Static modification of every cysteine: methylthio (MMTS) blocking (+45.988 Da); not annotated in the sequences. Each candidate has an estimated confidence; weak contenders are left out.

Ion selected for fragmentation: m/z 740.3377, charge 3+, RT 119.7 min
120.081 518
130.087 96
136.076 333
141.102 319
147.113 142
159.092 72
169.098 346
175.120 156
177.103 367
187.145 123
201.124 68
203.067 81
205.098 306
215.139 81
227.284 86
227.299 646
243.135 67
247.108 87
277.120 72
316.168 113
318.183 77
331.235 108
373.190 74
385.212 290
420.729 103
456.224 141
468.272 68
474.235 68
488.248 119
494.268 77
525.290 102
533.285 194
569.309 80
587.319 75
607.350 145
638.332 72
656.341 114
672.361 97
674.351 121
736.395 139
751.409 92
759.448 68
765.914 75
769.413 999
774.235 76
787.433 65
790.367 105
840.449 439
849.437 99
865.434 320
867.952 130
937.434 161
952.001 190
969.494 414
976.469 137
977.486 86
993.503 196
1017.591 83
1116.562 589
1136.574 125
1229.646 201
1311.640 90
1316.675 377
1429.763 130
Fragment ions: 147.113 = y1+ +K; 331.235 = y3+ +AL; 494.268 = y4+ +M(diox); 607.350 = y5+ +L; 736.395 = y6+ +E; 865.434 = y7+ +E; 993.503 = y8+ +Q; 203.067 = b2+ +SD; 130.087 = y1-NH3+; 976.469 = y8-NH3+; 488.248 = y8-H2O++; 136.076 = immonium Y
Best match: SDLEM(ox)QYETLQEELM(diox)ALK - 0.40
Precursor neutral mass: 2217.991 Da

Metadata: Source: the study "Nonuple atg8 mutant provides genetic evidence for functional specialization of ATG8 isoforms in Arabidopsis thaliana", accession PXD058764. The sample analysed here came from Arabidopsis thaliana. Conditions of this sample: strain: Col-0; material: seedlings, 7-day-old; extract: streptavidin pull-down of biotinylated proteins, on-bead trypsin digest. The peptides come from proteins digested with trypsin. Setup: Orbitrap Exploris 480, HCD.